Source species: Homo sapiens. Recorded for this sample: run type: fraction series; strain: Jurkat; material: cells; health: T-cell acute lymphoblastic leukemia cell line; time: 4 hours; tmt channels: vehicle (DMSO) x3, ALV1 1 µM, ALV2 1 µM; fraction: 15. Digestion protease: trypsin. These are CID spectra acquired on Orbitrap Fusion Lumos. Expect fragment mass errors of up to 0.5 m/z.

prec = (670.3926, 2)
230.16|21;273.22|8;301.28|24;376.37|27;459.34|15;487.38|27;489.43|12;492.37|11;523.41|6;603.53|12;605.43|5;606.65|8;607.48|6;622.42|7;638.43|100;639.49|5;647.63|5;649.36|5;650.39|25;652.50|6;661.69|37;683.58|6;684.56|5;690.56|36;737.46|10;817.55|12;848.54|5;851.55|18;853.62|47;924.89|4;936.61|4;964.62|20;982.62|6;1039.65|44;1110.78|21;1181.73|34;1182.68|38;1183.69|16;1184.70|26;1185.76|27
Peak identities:
376.37  y1 +K[+229.1629]
489.43  y2 +I
603.53  y3 +N
690.56  y4 +S
853.62  y5 +Y
1039.65  y6 +W
301.28  b1 +[+229.1629]-A
487.38  b2 +W
650.39  b3 +Y
737.46  b4 +S
851.55  b5 +N
964.62  b6 +I
273.22  a1
459.34  a2
622.42  a3
936.61  a6
661.69  precursor-H2O(2+)
Potential peptides:
1. [+229.1629]-AWYSNIK[+229.1629]	confident, 99%
Chemical formula: C58[13C]8H100N12[15N]2O15; Monoisotopic mass: 1338.7702 Da; Bond coverage: 6 of 6; From protein: TBC1 domain family member 5 (TBC1D5, Q92609); Neutral mass: 1338.771 Da; Order not fixed by the main ion series: none